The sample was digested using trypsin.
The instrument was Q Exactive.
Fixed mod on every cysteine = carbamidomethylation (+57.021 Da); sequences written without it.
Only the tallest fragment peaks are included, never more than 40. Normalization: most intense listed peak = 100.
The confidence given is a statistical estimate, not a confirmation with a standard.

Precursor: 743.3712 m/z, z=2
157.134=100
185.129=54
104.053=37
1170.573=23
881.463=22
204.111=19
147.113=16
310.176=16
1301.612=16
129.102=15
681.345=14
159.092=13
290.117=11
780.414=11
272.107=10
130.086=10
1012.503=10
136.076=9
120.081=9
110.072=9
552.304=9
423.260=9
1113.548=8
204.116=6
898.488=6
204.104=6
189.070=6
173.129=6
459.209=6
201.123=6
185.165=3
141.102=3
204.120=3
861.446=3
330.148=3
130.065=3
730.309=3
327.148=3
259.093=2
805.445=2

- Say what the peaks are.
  {"y1 +K": 147.113, "y2 +Y": 310.176, "y3 +I": 423.260, "y4 +E": 552.304, "y5 +E": 681.345, "y6 +V": 780.414, "y7 +T": 881.463, "y8 +M": 1012.503, "y9 +T": 1113.548, "y10 +G": 1170.573, "y11 +M": 1301.612, "b2 +AI": 185.129, "y1-18": 129.102, "y1-17": 130.086, "a2": 157.134, "internal TV-28": 173.129, "internal MG": 189.070, "internal TV": 201.123, "internal EE": 259.093, "internal MGT-18": 272.107, "internal MGT": 290.117, "internal TVEE": 459.209, "imm. M": 104.053, "imm. Y": 136.076}

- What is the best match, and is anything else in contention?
  AIMGTMTVEEIYK 99%

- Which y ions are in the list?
  y1, y2, y3, y4, y5, y6, y7, y8, y9, y10 and y11.

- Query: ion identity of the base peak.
  m/z 157.134 corresponds to a2, i.e. the first 2 residues (AI), charge 1+, minus CO.